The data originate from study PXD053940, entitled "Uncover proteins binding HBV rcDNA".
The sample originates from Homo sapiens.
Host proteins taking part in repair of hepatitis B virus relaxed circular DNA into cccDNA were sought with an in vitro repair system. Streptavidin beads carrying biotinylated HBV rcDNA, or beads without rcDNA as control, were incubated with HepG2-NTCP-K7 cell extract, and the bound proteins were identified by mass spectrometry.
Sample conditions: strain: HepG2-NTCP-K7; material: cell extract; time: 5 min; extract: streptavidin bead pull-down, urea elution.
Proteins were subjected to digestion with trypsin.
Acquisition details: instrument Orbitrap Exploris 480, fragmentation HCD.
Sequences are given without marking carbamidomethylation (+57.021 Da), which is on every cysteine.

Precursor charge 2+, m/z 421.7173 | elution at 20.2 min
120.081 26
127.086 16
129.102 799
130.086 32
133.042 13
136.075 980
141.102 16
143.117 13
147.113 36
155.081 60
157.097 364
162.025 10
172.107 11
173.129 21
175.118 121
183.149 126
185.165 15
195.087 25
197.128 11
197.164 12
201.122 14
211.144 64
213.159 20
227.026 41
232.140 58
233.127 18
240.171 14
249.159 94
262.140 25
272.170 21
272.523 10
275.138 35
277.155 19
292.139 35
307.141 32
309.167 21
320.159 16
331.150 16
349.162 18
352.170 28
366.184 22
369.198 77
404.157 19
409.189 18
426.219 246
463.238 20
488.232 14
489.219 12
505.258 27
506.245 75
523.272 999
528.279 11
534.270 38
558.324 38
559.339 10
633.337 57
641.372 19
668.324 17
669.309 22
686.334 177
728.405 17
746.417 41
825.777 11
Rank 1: [Carbamyl]-IYPGHGR
Probability correct: 90%
Theoretical neutral mass: 841.4195 Da
Precursor error: +0.7 ppm
Matched intensity: 79%
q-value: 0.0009
Protein: Large ribosomal subunit protein eL24 (RPL24, P83731)
Position in protein: 13-19
Species: Homo sapiens
Measured neutral mass: 841.420 Da
Fragment matches:
* 523.272 = y5
* 136.075 = Imm-Y
* 129.102 = a1
* 157.097 = b1
* 426.219 = y4
* 686.334 = y6
* 175.118 = y1
* 369.198 = y3
* 506.245 = y5-NH3
* 155.081 = PG internal
* 232.140 = y2
* 292.139 = PGH internal
* 352.170 = y3-NH3
* 195.087 = GH internal
* 262.140 = y5++
* 669.309 = y6-NH3
* 349.162 = PGHG internal
* 409.189 = y4-NH3
* 127.086 = PG-CO internal
* 320.159 = b2